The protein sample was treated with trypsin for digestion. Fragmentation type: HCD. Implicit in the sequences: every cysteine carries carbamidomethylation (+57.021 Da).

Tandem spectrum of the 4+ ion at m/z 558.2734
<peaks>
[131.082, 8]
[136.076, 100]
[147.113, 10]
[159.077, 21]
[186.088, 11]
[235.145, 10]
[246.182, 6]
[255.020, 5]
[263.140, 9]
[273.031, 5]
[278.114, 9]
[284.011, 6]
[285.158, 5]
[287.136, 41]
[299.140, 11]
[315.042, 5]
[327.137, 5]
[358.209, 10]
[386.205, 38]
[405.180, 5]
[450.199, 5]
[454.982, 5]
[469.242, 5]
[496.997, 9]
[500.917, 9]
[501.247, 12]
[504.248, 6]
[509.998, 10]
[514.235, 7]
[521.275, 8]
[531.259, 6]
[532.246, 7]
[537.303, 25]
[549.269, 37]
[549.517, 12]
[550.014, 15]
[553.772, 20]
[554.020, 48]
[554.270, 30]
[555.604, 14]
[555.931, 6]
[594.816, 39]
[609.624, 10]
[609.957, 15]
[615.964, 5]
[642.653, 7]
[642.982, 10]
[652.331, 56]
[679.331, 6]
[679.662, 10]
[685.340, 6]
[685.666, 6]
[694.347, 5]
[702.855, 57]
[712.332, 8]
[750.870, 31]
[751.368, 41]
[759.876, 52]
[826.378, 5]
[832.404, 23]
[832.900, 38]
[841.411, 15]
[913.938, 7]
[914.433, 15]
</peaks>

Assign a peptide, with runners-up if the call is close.
TGQVYYNTDDEREGGSVLVK [99%]

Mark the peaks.
131.082 a2 | 136.076 imm(Y) | 147.113 y1 | 159.077 b2 | 186.088 GQ internal | 235.145 VY-CO internal | 246.182 y2 | 263.140 VY internal | 278.114 YN internal | 285.158 GQV internal | 287.136 b3 | 299.140 YY-CO internal | 327.137 YY internal | 358.209 a4 | 386.205 b4 | 521.275 a5 | 531.259 b5-H2O | 532.246 b5-NH3 | 537.303 y10++ | 549.269 b5 | 553.772 precursor-H2O++++ | 554.020 precursor-NH3++++ | 554.270 precursor-NH3++++ iso1 | 594.816 y11++ | 652.331 y12++ | 694.347 y13-NH3++ | 702.855 y13++ | 712.332 b6 | 750.870 y14-H2O++ | 751.368 y14-NH3++ | 759.876 y14++ | 826.378 b7 | 832.404 y15-H2O++ | 832.900 y15-NH3++ | 841.411 y15++ | 913.938 y16-H2O++ | 914.433 y16-NH3++

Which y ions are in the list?
y1, y2, y10, y11, y12, y13, y14 and y15.

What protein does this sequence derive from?
Grainyhead-like protein 2 homolog (GRHL2, Q6ISB3), residues 493 to 512.

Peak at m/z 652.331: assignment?
The peak at m/z 652.331 is assigned to y12++, which represents the last 12 residues (DDEREGGSVLVK), charge 2+.

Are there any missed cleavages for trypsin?
Count: 1. Location: after R12.